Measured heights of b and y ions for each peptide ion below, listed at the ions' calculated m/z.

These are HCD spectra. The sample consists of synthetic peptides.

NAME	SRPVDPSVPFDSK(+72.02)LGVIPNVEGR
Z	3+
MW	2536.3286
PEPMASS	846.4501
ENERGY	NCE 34
175.119;79 "y1"
232.140;95 "y2"
244.140;39 "b2"
336.177;80 "y6^2"
361.183;61 "y3"
392.719;12 "y7^2"
440.262;33 "b4"
460.251;33 "y4"
468.251;10 "b9^2"
555.289;451 "b5"
574.294;47 "y5"
652.341;11 "b6"
671.347;882 "y6"
739.373;73 "b7"
742.873;14 "b13^2"
784.431;340 "y7"
799.415;22 "b14^2"
827.925;19 "b15^2"
838.442;522 "b8"
850.454;15 "y15^2"
877.460;14 "b16^2"
883.500;152 "y8"
940.521;999 "y9"
1053.605;391 "y10"
1082.563;44 "b10"
1197.590;126 "b11"
1253.721;45 "y11"
1284.622;151 "b12"
1340.753;37 "y12"
1455.780;41 "y13"
1484.738;65 "b13"
1597.822;11 "b14"
1602.849;15 "y14"
1699.901;27 "y15"
END

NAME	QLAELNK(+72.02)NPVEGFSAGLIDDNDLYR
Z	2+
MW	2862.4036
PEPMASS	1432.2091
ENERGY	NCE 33
175.119;999 "y1"
451.266;631 "y3"
680.336;421 "y5"
795.363;741 "y6"
1023.474;500 "y8"
1193.580;558 "y10"
1555.739;713 "y14"
END

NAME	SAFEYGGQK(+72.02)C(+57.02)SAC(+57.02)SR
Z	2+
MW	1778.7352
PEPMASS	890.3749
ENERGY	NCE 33
159.076;319 "b2"
175.119;735 "y1"
262.151;302 "y2"
306.145;999 "b3"
435.187;635 "b4"
493.219;157 "y4"
598.251;142 "b5"
1182.499;432 "y10"
END

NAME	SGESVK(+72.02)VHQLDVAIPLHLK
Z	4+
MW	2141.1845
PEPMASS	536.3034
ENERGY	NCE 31
145.061;267 "b2"
147.113;262 "y1"
260.197;51 "y2"
274.103;173 "b3"
304.200;561 "y5^2"
330.664;42 "b6^2"
361.135;97 "b4"
396.261;35 "y7^2"
397.256;219 "y3"
418.210;76 "b11^3"
460.204;54 "b5"
510.340;123 "y4"
569.299;77 "b10^2"
607.393;999 "y5"
626.812;343 "b11^2"
660.320;140 "b6"
692.409;91 "y12^2"
711.865;13 "b13^2"
720.477;195 "y6"
741.943;13 "y13^2"
759.388;38 "b7"
791.514;64 "y7"
842.001;33 "y14^2"
890.582;23 "y8"
896.447;11 "b8"
935.051;31 "y16^2"
1005.609;10 "y9"
1137.590;15 "b10"
1252.617;79 "b11"
END

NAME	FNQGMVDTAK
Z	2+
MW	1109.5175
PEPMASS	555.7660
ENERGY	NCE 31
147.113;211 "y1"
218.150;133 "y2"
262.119;552 "b2"
319.198;369 "y3"
332.670;7 "y6^2"
390.177;73 "b3"
425.210;35 "y8^2"
434.225;442 "y4"
447.199;20 "b4"
482.232;31 "y9^2"
533.293;519 "y5"
578.239;6 "b5"
664.333;216 "y6"
677.308;19 "b6"
721.355;999 "y7"
849.413;335 "y8"
963.456;133 "y9"
END

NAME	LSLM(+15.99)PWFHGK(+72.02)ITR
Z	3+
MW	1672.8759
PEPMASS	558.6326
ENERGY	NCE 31
175.119;488 "y1"
201.123;507 "b2"
295.187;13 "y4^2"
314.207;146 "b3"
323.698;22 "y5^2"
389.251;538 "y3"
392.227;130 "y6^2"
461.243;82 "b4"
465.761;140 "y7^2"
589.367;24 "y4"
607.327;999 "y9^2"
643.324;16 "b10^2"
646.388;275 "y5"
680.845;290 "y10^2"
737.387;93 "y11^2"
750.389;34 "b12^2"
780.903;45 "y12^2"
783.447;291 "y6"
930.516;348 "y7"
1116.595;51 "y8"
1213.648;149 "y9"
END

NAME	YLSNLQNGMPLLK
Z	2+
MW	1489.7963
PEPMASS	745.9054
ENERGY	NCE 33
147.113;223 "y1"
260.197;234 "y2"
277.155;385 "b2"
364.187;103 "b3"
470.334;999 "y4"
478.230;29 "b4"
591.314;55 "b5"
601.374;33 "y5"
658.396;161 "y6"
772.439;290 "y7"
900.497;172 "y8"
1013.581;151 "y9"
1021.477;61 "b9"
1127.624;79 "y10"
1214.656;346 "y11"
END

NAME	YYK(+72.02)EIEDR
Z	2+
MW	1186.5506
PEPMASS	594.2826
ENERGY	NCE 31
175.119;278 "y1"
290.146;158 "y2"
327.134;109 "b2"
331.161;17 "y5^2"
419.188;151 "y3"
431.219;218 "y6^2"
507.227;6 "b7^2"
512.751;152 "y7^2"
527.250;167 "b3"
532.273;360 "y4"
656.293;41 "b4"
661.315;531 "y5"
769.377;34 "b5"
861.431;999 "y6"
1024.495;207 "y7"
END

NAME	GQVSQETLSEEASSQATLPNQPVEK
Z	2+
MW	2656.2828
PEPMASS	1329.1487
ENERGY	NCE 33
186.087;123 "b2"
276.155;61 "y2"
472.277;416 "y4"
629.289;75 "b6"
811.431;999 "y7"
1311.690;82 "y12"
END

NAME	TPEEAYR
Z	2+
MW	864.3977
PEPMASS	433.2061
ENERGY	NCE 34
175.119;696 "y1"
328.150;203 "b3"
338.182;999 "y2"
409.219;645 "y3"
END